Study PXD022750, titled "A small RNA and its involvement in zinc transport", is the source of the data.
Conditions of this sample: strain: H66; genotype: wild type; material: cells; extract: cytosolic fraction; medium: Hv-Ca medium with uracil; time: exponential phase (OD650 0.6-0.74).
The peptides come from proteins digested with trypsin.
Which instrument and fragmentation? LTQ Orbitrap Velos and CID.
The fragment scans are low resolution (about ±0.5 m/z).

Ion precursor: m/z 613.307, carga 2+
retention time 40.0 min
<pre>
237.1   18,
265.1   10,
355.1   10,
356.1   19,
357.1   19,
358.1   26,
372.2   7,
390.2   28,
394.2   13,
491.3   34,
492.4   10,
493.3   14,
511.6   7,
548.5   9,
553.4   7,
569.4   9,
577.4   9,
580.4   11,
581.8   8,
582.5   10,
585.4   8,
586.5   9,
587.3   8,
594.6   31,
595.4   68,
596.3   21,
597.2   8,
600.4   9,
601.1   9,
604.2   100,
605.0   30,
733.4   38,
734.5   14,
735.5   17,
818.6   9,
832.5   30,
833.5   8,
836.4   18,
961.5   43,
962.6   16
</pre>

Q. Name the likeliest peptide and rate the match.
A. TYEVEITGTGR - 99%

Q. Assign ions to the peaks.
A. 237.1 a(2), 265.1 b(2), 372.2 y(4)-H2O, 390.2 y(4), 394.2 b(3), 491.3 y(5), 492.4 y(5) isotope, 493.3 b(4), 604.2 precursor-H2O(2+), 733.4 y(7), 734.5 y(7) isotope, 735.5 b(6), 832.5 y(8), 833.5 y(8) isotope, 836.4 b(7), 961.5 y(9), 962.6 y(9) isotope